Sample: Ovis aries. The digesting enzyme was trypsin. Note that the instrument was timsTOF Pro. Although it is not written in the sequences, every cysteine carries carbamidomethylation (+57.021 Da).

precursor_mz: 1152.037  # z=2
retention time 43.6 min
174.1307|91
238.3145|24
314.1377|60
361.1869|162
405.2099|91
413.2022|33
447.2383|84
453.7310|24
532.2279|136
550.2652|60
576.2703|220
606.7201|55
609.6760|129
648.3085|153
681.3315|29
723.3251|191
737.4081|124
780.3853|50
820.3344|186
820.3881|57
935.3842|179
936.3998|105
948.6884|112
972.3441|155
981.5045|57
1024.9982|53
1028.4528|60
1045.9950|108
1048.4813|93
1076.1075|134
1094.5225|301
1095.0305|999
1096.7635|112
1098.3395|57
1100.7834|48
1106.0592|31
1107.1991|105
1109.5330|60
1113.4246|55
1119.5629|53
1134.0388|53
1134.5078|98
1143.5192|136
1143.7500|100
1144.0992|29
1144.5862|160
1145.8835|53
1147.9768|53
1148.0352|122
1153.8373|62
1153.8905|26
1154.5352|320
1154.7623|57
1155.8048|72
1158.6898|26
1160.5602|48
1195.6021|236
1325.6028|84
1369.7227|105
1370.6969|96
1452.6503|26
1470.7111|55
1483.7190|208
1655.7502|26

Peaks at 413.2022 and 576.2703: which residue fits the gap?
Delta = 163.0681; match: tyrosine (Y) (residue mass 163.0633).

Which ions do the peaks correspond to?
405.21 y3; 648.31 y5; 935.38 y8; 1048.48 y9; 1452.65 y12; 1046.00 y17++; 1094.52 y18++; 314.14 b3; 413.20 b4; 576.27 b5; 723.33 b6; 1483.72 b12; 1655.75 b14; 1143.52 parent-NH3++

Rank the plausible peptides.
DPTVYFKEQFLDGDGWTER, 99%

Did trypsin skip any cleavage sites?
The number of missed sites is 1: after K7.

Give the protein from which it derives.
Calreticulin (JEQ12_016251, A0A6P7E595), residues 18 to 36 (other genes whose proteins hold it: 1).

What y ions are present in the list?
y3, y5, y8, y9, y12, y17 and y18.

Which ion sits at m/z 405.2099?
The ion at m/z 405.2099 is y3, corresponding to the last 3 residues (TER), charge 1+.